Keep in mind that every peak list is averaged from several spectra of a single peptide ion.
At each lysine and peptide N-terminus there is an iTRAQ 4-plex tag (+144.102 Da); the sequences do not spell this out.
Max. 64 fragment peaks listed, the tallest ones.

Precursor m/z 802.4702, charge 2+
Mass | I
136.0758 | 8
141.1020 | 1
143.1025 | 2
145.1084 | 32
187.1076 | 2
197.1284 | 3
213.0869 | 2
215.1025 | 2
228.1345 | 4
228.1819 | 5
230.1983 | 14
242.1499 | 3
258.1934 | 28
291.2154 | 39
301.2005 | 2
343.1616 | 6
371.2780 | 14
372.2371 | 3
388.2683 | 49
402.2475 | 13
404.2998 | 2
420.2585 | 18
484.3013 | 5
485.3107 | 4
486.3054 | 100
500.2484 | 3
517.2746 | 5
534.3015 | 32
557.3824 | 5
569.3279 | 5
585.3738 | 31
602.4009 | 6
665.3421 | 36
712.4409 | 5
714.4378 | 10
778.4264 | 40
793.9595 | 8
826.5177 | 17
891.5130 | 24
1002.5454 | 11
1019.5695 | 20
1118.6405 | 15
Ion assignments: {"tag ion": 145.1084, "internal-DV-CO": 187.1076, "internal-DV": 215.1025, "internal-VQ": 228.1345, "a_1+": 230.1983, "internal-QI": 242.1499, "b_1+": 258.1934, "y_1+": 291.2154, "internal-DVQ": 343.1616, "b_2+": 371.2780, "y_2-H2O+": 402.2475, "y_2+": 420.2585, "b_3+": 486.3054, "y_3-NH3+": 517.2746, "y_3+": 534.3015, "a_4+": 557.3824, "b_4+": 585.3738, "y_4+": 665.3421, "y_5+": 778.4264, "precursor-NH3++": 793.9595, "b_6+": 826.5177, "y_6+": 891.5130, "y_7-NH3+": 1002.5454, "y_7+": 1019.5695, "y_8+": 1118.6405}
Ranking: {"IIDVQILMNEK": "confident"}
Calculated mass: 1602.9258 Da; Matched intensity: 82%; Residues the ladder does not order: none

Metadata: Origin (species): Plasmodium falciparum. Precursors were fragmented using HCD.